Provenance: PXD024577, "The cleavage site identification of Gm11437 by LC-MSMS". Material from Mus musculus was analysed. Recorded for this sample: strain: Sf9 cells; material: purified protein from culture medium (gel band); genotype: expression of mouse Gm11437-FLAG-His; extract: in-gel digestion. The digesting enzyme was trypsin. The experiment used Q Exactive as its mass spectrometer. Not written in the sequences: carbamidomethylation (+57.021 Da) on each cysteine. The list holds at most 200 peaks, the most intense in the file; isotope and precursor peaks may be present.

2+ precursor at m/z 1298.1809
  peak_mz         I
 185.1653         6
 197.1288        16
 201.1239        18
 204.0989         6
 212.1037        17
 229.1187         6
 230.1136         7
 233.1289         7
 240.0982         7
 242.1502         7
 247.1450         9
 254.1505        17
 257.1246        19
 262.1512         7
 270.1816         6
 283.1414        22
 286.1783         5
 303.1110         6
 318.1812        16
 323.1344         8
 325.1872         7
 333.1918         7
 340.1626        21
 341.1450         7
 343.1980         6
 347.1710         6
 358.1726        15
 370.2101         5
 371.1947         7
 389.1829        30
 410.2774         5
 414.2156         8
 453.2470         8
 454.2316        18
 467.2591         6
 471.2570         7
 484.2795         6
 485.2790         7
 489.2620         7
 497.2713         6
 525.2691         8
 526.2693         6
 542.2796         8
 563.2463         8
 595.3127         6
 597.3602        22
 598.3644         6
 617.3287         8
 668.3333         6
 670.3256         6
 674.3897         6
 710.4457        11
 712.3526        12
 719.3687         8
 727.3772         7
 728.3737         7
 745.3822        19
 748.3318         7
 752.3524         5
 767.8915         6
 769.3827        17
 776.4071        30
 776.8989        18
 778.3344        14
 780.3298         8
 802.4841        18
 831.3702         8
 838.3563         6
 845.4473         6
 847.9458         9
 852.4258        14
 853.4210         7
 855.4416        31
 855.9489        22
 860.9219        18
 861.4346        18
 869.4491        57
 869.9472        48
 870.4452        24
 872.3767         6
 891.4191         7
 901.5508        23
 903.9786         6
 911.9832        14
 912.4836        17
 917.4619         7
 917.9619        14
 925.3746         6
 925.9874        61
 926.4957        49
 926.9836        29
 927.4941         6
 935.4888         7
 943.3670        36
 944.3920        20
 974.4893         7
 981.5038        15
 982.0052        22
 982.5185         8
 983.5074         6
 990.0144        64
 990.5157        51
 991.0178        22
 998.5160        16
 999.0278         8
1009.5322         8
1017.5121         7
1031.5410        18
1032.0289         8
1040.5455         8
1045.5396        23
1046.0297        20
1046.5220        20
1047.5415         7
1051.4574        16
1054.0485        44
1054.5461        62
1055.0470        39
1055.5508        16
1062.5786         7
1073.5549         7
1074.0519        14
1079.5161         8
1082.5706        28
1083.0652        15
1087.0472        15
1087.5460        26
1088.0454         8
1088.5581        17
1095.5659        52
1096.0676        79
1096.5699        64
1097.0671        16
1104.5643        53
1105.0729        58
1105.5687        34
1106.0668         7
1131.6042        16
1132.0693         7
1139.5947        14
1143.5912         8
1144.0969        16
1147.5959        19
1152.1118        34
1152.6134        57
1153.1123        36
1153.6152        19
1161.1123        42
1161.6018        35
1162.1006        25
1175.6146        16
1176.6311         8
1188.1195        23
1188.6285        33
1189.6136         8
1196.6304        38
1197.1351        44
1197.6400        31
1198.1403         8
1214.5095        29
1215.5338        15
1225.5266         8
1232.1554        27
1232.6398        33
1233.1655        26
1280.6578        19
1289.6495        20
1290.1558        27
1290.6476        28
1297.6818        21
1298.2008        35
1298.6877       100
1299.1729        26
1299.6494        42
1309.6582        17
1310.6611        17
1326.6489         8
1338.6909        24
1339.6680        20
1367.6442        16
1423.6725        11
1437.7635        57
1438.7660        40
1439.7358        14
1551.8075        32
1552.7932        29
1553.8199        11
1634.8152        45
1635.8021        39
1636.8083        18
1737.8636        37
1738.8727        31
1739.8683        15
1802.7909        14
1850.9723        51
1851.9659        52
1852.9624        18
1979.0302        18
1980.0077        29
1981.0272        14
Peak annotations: none made
Proposed peptides: none found
Precursor neutral mass: 2594.347 Da